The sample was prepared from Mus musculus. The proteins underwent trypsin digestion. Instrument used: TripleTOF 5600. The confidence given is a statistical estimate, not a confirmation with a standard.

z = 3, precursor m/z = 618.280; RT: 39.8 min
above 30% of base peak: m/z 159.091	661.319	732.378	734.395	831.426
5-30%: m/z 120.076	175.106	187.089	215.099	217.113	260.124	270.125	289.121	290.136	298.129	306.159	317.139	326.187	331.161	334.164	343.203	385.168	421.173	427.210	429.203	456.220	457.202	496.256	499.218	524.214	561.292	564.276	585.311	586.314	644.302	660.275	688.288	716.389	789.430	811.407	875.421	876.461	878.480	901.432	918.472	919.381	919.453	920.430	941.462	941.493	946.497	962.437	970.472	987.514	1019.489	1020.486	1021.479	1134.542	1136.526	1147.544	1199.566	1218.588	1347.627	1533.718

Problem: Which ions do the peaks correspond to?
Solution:
W immonium 159.091
y5 2+ 331.161
y3 427.210
y5-NH3 644.302
y5 661.319
y7 831.426
y9 987.514
y10 1147.544
y11 1218.588
y12 1347.627
y13 1533.718

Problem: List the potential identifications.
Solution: GDFWEAC(cam)GVGIPHHDR
Posterior probability: 0.99
Other contenders: none close

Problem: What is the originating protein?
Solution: Glycogen [starch] synthase, liver (Gys2, Q8VCB3), residues 132 to 147.

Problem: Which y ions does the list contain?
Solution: y3, y5, y7, y9, y10, y11, y12 and y13.

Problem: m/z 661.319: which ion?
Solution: The ion y5 accounts for m/z 661.319: the last 5 residues (PHHDR), charge 1+.